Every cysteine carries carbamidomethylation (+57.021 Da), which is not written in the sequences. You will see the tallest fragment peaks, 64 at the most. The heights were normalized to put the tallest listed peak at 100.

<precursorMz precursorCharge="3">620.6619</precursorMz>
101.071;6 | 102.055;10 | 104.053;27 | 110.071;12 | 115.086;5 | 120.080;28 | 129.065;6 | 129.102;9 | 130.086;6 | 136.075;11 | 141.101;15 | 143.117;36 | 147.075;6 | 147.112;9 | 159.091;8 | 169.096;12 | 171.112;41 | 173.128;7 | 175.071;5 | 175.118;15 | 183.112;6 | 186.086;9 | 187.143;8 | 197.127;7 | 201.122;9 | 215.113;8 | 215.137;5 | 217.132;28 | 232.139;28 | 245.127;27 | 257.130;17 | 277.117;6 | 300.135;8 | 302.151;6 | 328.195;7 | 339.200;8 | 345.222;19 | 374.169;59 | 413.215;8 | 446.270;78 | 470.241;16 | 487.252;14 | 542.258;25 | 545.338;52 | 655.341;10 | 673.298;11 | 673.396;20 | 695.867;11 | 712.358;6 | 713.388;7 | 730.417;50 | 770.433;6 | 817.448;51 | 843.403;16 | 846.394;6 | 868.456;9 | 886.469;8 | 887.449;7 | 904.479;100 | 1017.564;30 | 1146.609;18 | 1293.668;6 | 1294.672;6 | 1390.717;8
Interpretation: VAMPAPFEISSGQVTIGR
Match probability: 99%
Modified residues: none; Bonds covered: 15 of 17; Precursor neutral mass: 1858.964 Da
What each peak is: 175.118 = y1, 232.139 = y2, 345.222 = y3, 446.270 = y4, 545.338 = y5, 673.396 = y6, 730.417 = y7, 817.448 = y8, 904.479 = y9, 1017.564 = y10, 1146.609 = y11, 1293.668 = y12, 1390.717 = y13, 695.867 = y13^2+, 171.112 = b2, 302.151 = b3, 470.241 = b5, 843.403 = b8, 215.113 = y2-NH3, 328.195 = y3-NH3, 713.388 = y7-NH3, 886.469 = y9-H2O, 887.449 = y9-NH3, 143.117 = a2, 141.101 = internal PA-CO, 147.075 = internal SS-CO, 169.096 = internal PA, 173.128 = internal IS-CO, 175.071 = internal SS, 183.112 = internal IS-H2O, 186.086 = internal GQ, 187.143 = internal TI-CO, 197.127 = internal TI-H2O, 201.122 = internal IS, 215.137 = internal TI, 217.132 = internal PF-CO, 245.127 = internal PF, 277.117 = internal FE, 300.135 = internal AMP, 374.169 = internal PFE, 413.215 = internal PAPF, 487.252 = internal PFEI, 542.258 = internal PAPFE, 655.341 = internal PAPFEI, 101.071 = immonium Q, 102.055 = immonium E, 104.053 = immonium M, 120.080 = immonium F, 1294.672 = y12 M+1

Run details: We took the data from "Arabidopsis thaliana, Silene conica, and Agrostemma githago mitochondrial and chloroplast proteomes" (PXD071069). Experimental condition: organism: Arabidopsis thaliana; strain: Col-0; material: purified chloroplasts from rosette leaves; time: about 9 weeks after sowing; medium: potting mix, short day (10 h light); extract: PreOmics iST lysis, S-trap tryptic digest. The digest was prepared with trypsin. Measured on Q Exactive HF (HCD).